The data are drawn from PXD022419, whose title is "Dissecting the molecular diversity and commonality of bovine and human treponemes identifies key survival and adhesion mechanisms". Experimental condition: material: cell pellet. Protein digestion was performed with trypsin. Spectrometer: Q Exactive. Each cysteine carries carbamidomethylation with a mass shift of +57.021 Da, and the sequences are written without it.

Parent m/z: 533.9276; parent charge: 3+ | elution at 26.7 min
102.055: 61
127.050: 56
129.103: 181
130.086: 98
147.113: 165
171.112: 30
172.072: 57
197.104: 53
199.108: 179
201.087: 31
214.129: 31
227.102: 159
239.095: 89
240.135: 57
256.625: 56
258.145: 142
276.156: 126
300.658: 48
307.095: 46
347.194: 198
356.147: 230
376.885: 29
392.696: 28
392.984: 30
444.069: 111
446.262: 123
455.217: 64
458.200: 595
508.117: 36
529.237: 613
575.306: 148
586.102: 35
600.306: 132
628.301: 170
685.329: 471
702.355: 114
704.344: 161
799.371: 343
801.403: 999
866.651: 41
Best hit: GREDAVGNPEEVAEK, 0.99
Formula: C65H106N20O27 | Bonds covered: 12 of 14 | Protein match: Arginine--tRNA ligase (argS, A0AA87TEW0) | Protein positions: 415-429 | Precursor neutral mass: 1598.761 Da | Order not fixed by the main ion series: G1-R2, E3-D4
Peak identities: 102.06 immonium E | 129.10 y1-H2O | 130.09 y1-NH3 | 147.11 y1 | 171.11 internal AV | 172.07 internal GN | 197.10 b2-NH3 | 199.11 internal PE-CO | 201.09 internal AE | 214.13 b2 | 227.10 internal PE | 258.15 y2-H2O | 276.16 y2 | 347.19 y3 | 356.15 internal PEE | 446.26 y4 | 455.22 internal PEEV | 458.20 b4 | 529.24 b5 | 575.31 y5 | 628.30 b6 | 685.33 b7 | 704.34 y6 | 799.37 b8 | 801.40 y7